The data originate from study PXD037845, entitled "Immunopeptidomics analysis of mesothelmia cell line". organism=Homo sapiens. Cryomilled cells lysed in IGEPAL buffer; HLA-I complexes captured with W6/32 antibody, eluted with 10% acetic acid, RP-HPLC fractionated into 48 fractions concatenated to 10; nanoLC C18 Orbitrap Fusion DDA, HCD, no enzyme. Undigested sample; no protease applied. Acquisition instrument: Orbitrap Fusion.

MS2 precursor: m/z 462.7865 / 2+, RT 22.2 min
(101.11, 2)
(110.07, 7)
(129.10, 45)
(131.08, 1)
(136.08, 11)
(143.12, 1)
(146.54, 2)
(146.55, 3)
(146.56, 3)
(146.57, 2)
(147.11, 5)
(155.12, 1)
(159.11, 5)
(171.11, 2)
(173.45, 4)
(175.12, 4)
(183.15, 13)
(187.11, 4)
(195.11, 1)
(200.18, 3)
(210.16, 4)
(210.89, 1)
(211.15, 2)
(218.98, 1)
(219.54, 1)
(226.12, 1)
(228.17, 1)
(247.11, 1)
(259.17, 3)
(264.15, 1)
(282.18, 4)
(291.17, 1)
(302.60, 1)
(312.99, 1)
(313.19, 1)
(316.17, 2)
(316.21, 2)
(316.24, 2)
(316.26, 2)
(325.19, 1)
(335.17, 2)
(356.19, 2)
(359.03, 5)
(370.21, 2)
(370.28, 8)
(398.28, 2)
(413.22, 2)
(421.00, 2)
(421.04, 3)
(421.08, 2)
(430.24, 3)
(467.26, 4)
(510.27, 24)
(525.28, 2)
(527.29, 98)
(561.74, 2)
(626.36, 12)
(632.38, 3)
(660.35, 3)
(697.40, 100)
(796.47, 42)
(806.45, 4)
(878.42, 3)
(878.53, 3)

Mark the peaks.
101.11: a1 | 143.12: int VA-CO | 171.11: int VA | 175.12: y1 | 200.18: a2 | 210.16: b2-H2O | 211.15: b2-NH3 | 228.17: b2 | 264.15: y5++ | 282.18: b3-NH3 | 316.21: b7-H2O++ | 325.19: int AVPG | 356.19: y3-NH3 | 370.28: a4 | 398.28: b4 | 413.22: y4-NH3 | 430.24: y4 | 510.27: y5-NH3 | 527.29: y5 | 626.36: y6 | 632.38: b7-NH3 | 697.40: y7 | 796.47: y8

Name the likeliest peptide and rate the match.
KVAVPGPTR (confidence 99%)

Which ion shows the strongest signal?
m/z 697.40: y7, the last 7 residues (AVPGPTR), charge 1+.